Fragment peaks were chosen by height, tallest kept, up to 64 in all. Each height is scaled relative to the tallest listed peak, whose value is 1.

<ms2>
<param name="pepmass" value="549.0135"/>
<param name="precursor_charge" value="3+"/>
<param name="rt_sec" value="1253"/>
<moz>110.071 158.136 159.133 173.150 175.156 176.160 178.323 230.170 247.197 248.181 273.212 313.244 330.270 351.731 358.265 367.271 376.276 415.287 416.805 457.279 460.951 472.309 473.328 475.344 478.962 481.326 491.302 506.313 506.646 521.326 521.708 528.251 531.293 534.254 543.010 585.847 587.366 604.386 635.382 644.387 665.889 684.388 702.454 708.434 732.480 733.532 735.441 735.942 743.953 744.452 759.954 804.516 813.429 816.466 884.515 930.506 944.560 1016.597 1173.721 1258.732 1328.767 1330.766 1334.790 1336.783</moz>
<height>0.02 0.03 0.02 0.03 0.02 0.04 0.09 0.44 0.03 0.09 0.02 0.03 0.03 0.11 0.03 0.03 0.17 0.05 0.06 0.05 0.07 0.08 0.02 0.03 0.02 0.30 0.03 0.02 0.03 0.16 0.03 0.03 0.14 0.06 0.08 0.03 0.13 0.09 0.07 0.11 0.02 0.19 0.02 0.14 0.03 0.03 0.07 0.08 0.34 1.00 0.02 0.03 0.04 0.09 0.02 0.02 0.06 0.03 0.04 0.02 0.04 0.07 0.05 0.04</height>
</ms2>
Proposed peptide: K(tmt)NPDEVK(tmt)K(tmt) - 85%; or (tmt)-KNPDEVK(tmt)K(tmt) - 5%
Too few site-determining ions to place the modification firmly.
PTMs: a TMT 6/10/11-plex tag on K1, a TMT 6/10/11-plex tag on K7 and a TMT 6/10/11-plex tag on K8; Elemental formula: C65[13C]12H132N15[15N]3O20; Calculated mass: 1644.0179 Da; Error: +0.5 ppm; Intensity explained: 33%; Bond coverage: 6 of 7; Source protein: Parvalbumin alpha (Pvalb, P32848); Taxon: Mus musculus; Neutral mass: 1644.019 Da
Fragment ions, assuming the first: y(1) +K(tmt) (376.276), y(2) +K(tmt) (733.532), y(2)++ (367.271), y(3)++ +V (416.805), y(4)++ +E (481.326), y(6) +PD (1173.721), y(6)++ (587.366), y(7)++ +N (644.387), b(2) +K(tmt)N (472.309), b(4) +PD (684.388), b(5) +E (813.429), b(7)++ +VK(tmt) (635.382), y(1)-H2O (358.265), a(1) (330.270), p-H2O+++ (543.010), intact tag (230.170)

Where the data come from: Sample source (organism): Mus musculus. The sample: strain: C57BL/6J; material: quadriceps muscle; extract: TiO2 phosphopeptide enrichment (acetyl-lysine flow-through); sex: male; mixed groups: young, aged, aged + Corylin, pooled reference. Peptides were generated by digestion with trypsin. The peptides were measured on Orbitrap Fusion Lumos.